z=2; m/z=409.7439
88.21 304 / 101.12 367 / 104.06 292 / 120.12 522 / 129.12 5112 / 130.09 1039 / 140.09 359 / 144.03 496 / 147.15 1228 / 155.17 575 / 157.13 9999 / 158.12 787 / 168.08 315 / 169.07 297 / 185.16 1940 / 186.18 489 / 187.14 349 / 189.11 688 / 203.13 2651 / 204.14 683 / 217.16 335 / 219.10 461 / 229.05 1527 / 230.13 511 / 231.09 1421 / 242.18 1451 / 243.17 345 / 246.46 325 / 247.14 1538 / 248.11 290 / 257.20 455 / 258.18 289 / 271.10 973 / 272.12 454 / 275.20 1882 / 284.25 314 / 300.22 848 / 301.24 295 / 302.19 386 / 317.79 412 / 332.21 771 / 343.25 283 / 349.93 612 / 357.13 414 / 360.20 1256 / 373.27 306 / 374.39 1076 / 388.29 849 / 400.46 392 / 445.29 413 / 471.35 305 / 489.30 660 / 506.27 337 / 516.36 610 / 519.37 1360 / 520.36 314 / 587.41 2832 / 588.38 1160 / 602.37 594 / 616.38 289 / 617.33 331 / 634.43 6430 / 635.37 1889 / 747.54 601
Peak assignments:
147.15  y1 +K
275.20  y2 +K
388.29  y3 +L
519.37  y4 +M
634.43  y5 +D
747.54  y6 +I
374.39  y6++
185.16  b2 +AI
300.22  b3 +D
129.12  y1-H2O
257.20  y2-H2O
616.38  y5-H2O
617.33  y5-NH3
157.13  a2
516.36  a5
104.06  imm(M)
520.36  y4 M+1
635.37  y5 M+1
Assignment: AIDMLKK, 0.99
PTMs: none
Precursor error: +0.1 ppm
Matched intensity: 53%
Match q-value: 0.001
Precursor neutral mass: 817.473 Da
Residues whose order the peaks leave open: none

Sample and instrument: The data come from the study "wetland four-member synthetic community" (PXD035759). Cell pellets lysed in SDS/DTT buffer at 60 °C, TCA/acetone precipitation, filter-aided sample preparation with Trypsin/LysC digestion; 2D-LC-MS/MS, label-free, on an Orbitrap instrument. Recorded for this sample: organism: Ruminiclostridium cellulolyticum + Desulfovibrio vulgaris + Methanospirillum hungatei + Methanosaeta concilii; strain: H10 + Hildenborough + JF-1 + GP6; material: cells (quad-culture cell pellet); medium: modified VM medium with 10 g/L cellulose. The digesting enzyme was trypsin. Run on LTQ Orbitrap Elite, fragmented with HCD. Expect fragment mass errors of up to 0.5 m/z.